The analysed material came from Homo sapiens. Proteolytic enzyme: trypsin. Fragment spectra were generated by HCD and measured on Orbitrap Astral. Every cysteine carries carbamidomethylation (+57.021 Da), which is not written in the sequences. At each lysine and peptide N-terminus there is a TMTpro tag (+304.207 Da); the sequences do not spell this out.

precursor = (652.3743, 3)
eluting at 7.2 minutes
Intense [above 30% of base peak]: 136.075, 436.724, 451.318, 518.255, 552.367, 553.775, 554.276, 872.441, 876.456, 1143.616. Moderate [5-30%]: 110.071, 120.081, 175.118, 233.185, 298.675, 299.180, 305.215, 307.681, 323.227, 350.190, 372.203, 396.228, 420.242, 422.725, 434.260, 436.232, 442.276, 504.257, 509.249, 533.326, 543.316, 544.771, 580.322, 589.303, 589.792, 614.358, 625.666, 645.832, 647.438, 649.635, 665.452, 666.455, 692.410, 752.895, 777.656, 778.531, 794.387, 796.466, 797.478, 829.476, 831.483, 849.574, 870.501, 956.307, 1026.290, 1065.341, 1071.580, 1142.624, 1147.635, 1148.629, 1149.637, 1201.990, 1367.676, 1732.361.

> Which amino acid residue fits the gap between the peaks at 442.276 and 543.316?
Between the peaks lies a gap of 101.040, matching threonine (T), for which the residue mass is 101.048.

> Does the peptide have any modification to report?
None to report.

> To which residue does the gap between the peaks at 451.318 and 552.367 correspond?
A residue mass of 101.048, that of threonine (T), matches the observed gap of 101.049.

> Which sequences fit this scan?
- HTAEEYAALLTK (high, 99%)

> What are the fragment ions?
110.07 = immonium H, 136.08 = immonium Y, 298.68 = b3-H2O²⁺, 305.22 = intact tag, 307.68 = b3²⁺, 372.20 = b4²⁺, 436.72 = b5²⁺, 442.28 = b1, 451.32 = y1, 509.25 = b6-H2O²⁺, 518.26 = b6²⁺, 533.33 = y7-H2O²⁺, 543.32 = b2, 544.77 = b7-H2O²⁺, 552.37 = y2, 553.78 = b7²⁺, 554.28 = b7²⁺ iso1, 589.30 = b8²⁺, 614.36 = b3, 645.83 = b9²⁺, 647.44 = y3-H2O, 665.45 = y3, 752.90 = b11²⁺, 778.53 = y4, 849.57 = y5, 872.44 = b5

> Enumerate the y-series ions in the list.
y1, y2, y3, y4 and y5.

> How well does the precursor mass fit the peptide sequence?
The error is -0.5 ppm, given a calculated m/z of 652.3746.

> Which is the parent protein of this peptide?
NmrA-like family domain-containing protein 1 (NMRAL1, Q9HBL8), residues 219 to 230.